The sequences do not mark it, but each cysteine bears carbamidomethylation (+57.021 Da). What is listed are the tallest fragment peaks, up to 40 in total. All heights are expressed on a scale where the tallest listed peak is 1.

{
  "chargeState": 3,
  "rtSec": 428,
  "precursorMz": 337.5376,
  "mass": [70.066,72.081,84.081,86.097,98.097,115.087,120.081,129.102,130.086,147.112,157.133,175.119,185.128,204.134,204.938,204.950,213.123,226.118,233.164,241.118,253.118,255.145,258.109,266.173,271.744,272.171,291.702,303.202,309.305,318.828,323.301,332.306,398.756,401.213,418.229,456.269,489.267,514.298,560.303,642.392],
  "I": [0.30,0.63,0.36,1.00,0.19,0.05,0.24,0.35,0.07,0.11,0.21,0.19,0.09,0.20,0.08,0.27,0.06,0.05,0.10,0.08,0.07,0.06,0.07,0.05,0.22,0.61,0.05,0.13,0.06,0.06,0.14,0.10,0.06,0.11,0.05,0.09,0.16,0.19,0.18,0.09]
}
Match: [Delta:H(2)C(2)]-VDKKIEPR [35%] / something unlisted [65%]
Observed mass: 1009.591 Da
Ion assignments: 70.066 P immonium, 72.081 V immonium, 84.081 K-NH3 immonium, 86.097 L/I immonium, 98.097 a1, 175.119 y1, 213.123 a2, 241.118 b2, 255.145 y2-NH3, 272.171 y2, 401.213 y3, 514.298 y4, 642.392 y5

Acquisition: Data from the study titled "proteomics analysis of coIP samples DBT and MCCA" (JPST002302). Sample source (organism): Mus musculus. Conditions of this sample: treatment: IgG control pull-down. Digestion of the proteins employed trypsin. Peptides were fragmented with HCD and the spectra were recorded on Q Exactive.